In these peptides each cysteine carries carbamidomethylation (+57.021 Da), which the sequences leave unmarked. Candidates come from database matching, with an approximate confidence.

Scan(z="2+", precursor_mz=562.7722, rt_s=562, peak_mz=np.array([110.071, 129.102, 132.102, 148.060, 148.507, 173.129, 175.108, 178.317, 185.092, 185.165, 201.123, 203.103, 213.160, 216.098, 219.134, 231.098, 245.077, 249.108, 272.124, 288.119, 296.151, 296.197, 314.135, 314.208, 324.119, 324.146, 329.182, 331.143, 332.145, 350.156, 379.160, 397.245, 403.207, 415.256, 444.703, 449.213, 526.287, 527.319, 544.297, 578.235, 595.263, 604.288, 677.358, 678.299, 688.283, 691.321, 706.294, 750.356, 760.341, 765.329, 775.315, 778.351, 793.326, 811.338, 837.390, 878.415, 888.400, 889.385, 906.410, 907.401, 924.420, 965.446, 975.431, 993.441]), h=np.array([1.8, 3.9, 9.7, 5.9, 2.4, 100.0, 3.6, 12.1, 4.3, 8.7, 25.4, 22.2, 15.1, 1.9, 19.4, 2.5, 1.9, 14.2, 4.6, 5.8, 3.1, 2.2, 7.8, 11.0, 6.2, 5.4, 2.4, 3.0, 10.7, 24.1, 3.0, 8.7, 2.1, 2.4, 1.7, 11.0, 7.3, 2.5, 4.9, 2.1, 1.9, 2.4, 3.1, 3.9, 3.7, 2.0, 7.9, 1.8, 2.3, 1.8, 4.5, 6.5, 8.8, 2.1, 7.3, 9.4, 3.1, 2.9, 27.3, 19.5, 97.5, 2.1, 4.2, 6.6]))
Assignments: 132.102 -> y1 +L, 219.134 -> y2 +S, 677.358 -> y6, 837.390 -> y7 +C, 924.420 -> y8 +S, 201.123 -> b2 +SI, 604.288 -> b5 +SCR, 691.321 -> b6 +S, 778.351 -> b7 +S, 906.410 -> b8 +Q, 993.441 -> b9 +S, 329.182 -> y3-H2O, 907.401 -> y8-NH3, 760.341 -> b7-H2O, 888.400 -> b8-H2O, 889.385 -> b8-NH3, 444.703 -> b8-H2O++, 975.431 -> b9-H2O, 173.129 -> a2, 750.356 -> a7, 878.415 -> a8, 965.446 -> a9, 216.098 -> int(SQ)
Putative peptide: SISCRSSQSL
Match probability: 99%
PTMs: only the fixed ones
Formula: C43H77N15O18S
Calculated mass: 1123.5292 Da
Precursor error: +0.6 ppm
Explained intensity: 58%
Backbone bonds with an ion: 8 of 9
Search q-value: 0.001
Peptide ends: one end was not made by the enzyme

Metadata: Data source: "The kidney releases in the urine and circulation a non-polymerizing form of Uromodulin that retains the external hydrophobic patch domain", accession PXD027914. This one is from Homo sapiens. For digestion, chymotrypsin was used. Ion dissociation was performed by HCD.